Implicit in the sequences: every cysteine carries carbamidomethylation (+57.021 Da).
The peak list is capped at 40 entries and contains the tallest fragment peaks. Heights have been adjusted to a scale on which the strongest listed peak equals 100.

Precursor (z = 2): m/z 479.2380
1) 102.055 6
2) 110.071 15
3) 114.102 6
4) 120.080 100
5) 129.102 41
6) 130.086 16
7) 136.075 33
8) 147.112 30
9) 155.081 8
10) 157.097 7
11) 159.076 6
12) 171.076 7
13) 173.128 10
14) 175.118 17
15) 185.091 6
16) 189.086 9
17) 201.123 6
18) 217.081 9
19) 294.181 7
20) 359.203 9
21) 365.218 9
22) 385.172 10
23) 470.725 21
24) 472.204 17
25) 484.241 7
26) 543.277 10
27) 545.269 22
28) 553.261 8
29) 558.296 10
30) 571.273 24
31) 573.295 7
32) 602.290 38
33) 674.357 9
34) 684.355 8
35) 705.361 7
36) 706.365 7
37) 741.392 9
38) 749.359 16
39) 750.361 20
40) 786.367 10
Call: TDNYVAFK
Confidence: 99%
Modifications: none
Elemental formula: C44H64N10O14
Matched intensity: 46%
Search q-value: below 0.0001
Residues whose order the peaks leave open: T1-D2, N3-V5
Annotated peaks:
120.08  immonium F
129.10  y1-H2O
130.09  y1-NH3
136.08  immonium Y
147.11  y1
189.09  a2
217.08  b2
294.18  y2
365.22  y3
470.73  p-NH3²⁺
741.39  y6

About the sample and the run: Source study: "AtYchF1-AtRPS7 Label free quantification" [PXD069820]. Material from Arabidopsis thaliana was analysed. Conditions of this sample: material: whole seedlings; time: 11 days old. Digested with trypsin. The spectra come from Orbitrap Fusion Lumos, and fragmentation was by HCD.